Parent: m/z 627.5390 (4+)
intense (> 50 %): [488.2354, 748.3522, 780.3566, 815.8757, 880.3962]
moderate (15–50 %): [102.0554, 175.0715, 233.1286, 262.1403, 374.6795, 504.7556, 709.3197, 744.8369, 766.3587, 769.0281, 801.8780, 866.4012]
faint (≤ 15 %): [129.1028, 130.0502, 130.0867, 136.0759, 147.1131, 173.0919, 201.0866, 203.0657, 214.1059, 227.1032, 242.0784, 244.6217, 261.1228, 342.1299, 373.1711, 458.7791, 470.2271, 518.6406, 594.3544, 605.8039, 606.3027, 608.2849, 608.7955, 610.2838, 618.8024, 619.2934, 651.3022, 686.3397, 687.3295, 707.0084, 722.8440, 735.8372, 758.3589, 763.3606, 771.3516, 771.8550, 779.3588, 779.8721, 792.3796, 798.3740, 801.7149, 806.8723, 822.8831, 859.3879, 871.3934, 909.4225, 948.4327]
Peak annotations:
m/z 147.11: y1
m/z 262.14: y2
m/z 488.24: y4
m/z 244.62: y4++
m/z 651.30: y5
m/z 748.35: y6
m/z 374.68: y6++
m/z 948.43: y8
m/z 707.01: y20+++
m/z 769.03: y22+++
m/z 203.07: b2
m/z 709.32: b14++
m/z 744.84: b15++
m/z 780.36: b16++
m/z 815.88: b17++
m/z 880.40: b18++
m/z 129.10: y1-H2O
m/z 130.09: y1-NH3
m/z 373.17: y3-H2O
m/z 470.23: y4-H2O
m/z 859.39: y7-H2O
m/z 242.08: b3-H2O
m/z 735.84: b15-H2O++
m/z 771.35: b16-H2O++
m/z 806.87: b17-H2O++
m/z 871.39: b18-H2O++
m/z 175.07: a2
m/z 173.09: internal AE-CO
m/z 201.09: internal AE
m/z 227.10: internal EP
m/z 233.13: internal PY-CO
m/z 261.12: internal PY
m/z 342.13: internal PED
m/z 102.06: imm. E
m/z 136.08: imm. Y
m/z 771.86: b16-H2O++ isotope
Leading candidate: DSGEVSSREGRAADAAAEPYPEDK
Posterior probability: 0.90
Could also be: none close
Formula: C102H159N31O43
Mass error: +2.4 ppm
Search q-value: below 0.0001
Species: Mus musculus

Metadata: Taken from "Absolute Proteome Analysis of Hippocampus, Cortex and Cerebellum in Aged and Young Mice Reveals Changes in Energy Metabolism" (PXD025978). Source organism: Mus musculus. Protein digestion was performed with trypsin. Instrument: Q Exactive HF (fragmentation by HCD).